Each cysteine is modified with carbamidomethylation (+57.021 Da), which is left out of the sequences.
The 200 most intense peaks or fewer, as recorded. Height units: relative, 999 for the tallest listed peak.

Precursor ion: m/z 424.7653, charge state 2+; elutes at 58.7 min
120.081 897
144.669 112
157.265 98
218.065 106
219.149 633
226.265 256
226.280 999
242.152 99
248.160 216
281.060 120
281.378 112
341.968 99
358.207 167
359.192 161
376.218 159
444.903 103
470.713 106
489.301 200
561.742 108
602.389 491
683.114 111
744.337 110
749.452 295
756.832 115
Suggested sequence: VFLIQTK
Match probability: 0.99
Alternative assignments: none in contention
PTMs: none
Formula: C41H69N9O10
Monoisotopic mass: 847.5167 Da
Bond coverage: 5 of 6
From protein: 26S proteasome regulatory subunit RPN7 (CHLRE_13g581450v5, A0A2K3D0E5)
Organism: Chlamydomonas reinhardtii
Observed mass: 847.516 Da
Explained peaks:
  120.081 imm(F)
  219.149 a2
  602.389 y5
  749.452 y6
  248.160 y2
  489.301 y4
  358.207 y3-H2O
  359.192 y3-NH3
  376.218 y3

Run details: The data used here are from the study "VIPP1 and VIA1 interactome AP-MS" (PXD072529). The study covers Synechocystis sp. PCC 6803 and Chlamydomonas reinhardtii. The study identifies interaction partners of the chloroplast protein VIA1 and the thylakoid remodelling factor VIPP1, using FLAG and anti-VIPP1 co-immunoprecipitation with mass spectrometry in Chlamydomonas reinhardtii under standard and high light, in wild type and via1 backgrounds, with bead-only or untagged controls. A FLAG IP of a tagged VIA1 ortholog in Synechocystis sp. PCC 6803 tests conservation. Digitonin lysis, anti-VIPP1 (Protein A Dynabeads) or anti-FLAG M2 immunoprecipitation, SDS-PAGE, in-gel reduction, alkylation and trypsin digestion; nano-LC C18 with Orbitrap Exploris 480 FAIMS DDA or Orbitrap Astral DIA. The sample: extract: co-immunoprecipitation eluate, in-gel trypsin digest. The sample was digested using trypsin. Method used for fragmentation: HCD.